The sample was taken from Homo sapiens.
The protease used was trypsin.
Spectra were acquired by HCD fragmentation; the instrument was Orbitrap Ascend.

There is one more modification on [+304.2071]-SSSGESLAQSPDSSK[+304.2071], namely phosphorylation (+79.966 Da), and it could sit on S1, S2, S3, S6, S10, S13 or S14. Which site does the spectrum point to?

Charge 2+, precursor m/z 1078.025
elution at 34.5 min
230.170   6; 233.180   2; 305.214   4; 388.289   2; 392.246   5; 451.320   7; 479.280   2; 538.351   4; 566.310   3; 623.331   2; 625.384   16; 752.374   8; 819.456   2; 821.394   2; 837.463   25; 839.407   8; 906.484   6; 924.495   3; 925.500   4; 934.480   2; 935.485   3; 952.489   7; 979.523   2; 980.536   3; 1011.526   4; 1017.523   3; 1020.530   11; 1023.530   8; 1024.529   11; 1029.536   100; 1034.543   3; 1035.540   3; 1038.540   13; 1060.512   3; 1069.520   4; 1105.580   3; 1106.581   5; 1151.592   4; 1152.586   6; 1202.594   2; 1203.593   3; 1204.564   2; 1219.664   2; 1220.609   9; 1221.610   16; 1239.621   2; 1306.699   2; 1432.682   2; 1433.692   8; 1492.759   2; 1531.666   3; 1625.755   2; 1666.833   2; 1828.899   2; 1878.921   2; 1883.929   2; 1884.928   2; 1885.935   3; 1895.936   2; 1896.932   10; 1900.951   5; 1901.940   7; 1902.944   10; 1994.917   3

y(3)+ at 625.384 and y(5)+ at 837.463: consistent with S10, not with S13. Take b(6)+ at 839.407, b(7)+ at 952.489 and b(8)+ at 1023.530: this evidence fits S10 and not S6. A fit to y(2)+ at 538.351, y(3)+ at 625.384 and y(5)+ at 837.463 is obtained with S10 and not with S14. The modification is located at S10, i.e. [+304.2071]-SSSGESLAQS[+79.9663]PDSSK[+304.2071].

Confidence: 99%
Peak annotations:
305.214: whole tag
392.246: b(1)+
451.320: y(1)+
479.280: b(2)+
538.351: y(2)+
566.310: b(3)+
623.331: b(4)+
625.384: y(3)+
752.374: b(5)+
819.456: y(5)-H2O+
821.394: b(6)-H2O+
837.463: y(5)+
839.407: b(6)+
906.484: y(6)-H3PO4+
924.495: a(7)+
934.480: b(7)-H2O+
952.489: b(7)+
1023.530: b(8)+
1034.543: y(7)-H3PO4+
1035.540: y(7)-H3PO4+ isotope
1069.520: precursor-NH3++
1105.580: y(8)-H3PO4+
1151.592: b(9)+
1152.586: b(9)+ isotope
1220.609: b(10)-H3PO4+
1432.682: b(12)-H3PO4+